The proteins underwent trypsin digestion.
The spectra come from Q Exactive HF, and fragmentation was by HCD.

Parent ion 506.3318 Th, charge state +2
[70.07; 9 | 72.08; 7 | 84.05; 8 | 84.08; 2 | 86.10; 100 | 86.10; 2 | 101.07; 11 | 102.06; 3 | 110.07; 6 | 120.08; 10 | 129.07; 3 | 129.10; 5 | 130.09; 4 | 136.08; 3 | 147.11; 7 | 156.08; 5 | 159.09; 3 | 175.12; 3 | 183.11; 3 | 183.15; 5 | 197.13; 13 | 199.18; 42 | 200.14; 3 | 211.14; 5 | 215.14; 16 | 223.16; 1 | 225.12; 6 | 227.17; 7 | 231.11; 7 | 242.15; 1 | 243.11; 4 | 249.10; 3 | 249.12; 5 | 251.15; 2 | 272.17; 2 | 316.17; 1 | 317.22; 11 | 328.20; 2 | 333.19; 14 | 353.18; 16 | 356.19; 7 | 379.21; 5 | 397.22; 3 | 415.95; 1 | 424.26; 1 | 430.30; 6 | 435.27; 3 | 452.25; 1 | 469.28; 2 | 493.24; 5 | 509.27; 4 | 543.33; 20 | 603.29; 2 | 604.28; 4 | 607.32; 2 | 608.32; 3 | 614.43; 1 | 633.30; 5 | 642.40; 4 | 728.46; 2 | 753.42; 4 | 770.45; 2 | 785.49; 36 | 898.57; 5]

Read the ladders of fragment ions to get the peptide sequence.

Converting the precursor at m/z 506.3318 (2+) to neutral mass gives 1010.649 Da.

y ions in order from the C-terminus, measured from water plus a proton (19.018):
y1 147.11: +128.09 = K
y3 317.22: +170.11 = a gap that could be A + V, or G + L/I
y4 430.30: +113.08 = L/I
y6 614.43: +184.13 = a gap that could be A + L/I
y7 728.46: +114.03 = N
y8 785.49: +57.03 = G
y9 898.57: +113.08 = L/I
From the last y ion to the intact peptide (MH+): 113.09 = L/I

For the b series, read from the N-terminus and start from a proton (1.007):
b2 227.17: +226.16 = a mass that would fit L/I + L/I
b 469.28: +242.11 = a gap that could be E + L/I, or N + Q

b 469.28 plus y 614.43 differs from the neutral mass plus two protons by 71.05 = A
b 469.28 plus y 430.30 differs from the neutral mass plus two protons by 113.08 = L/I

Result: LLGNALL[gap 170.11]K, incomplete where a mass is shown. L stands for leucine or isoleucine, which have the same mass.

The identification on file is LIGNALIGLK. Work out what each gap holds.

170.11 Da is GL, whose residues add up to 170.106.
Whole peptide: calculated 1010.649 Da, measured 1010.649.

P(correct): 0.99
Peak annotations: 84.08 is imm. K-NH3, 86.10 is imm. L/I, 129.10 is y1-H2O, 130.09 is y1-NH3, 147.11 is y1, 199.18 is a2, 227.17 is b2, 243.11 is int GNA, 317.22 is y3, 356.19 is int IGNA, 430.30 is y4, 452.25 is b5-NH3, 469.28 is b5, 614.43 is y6, 728.46 is y7, 785.49 is y8, 898.57 is y9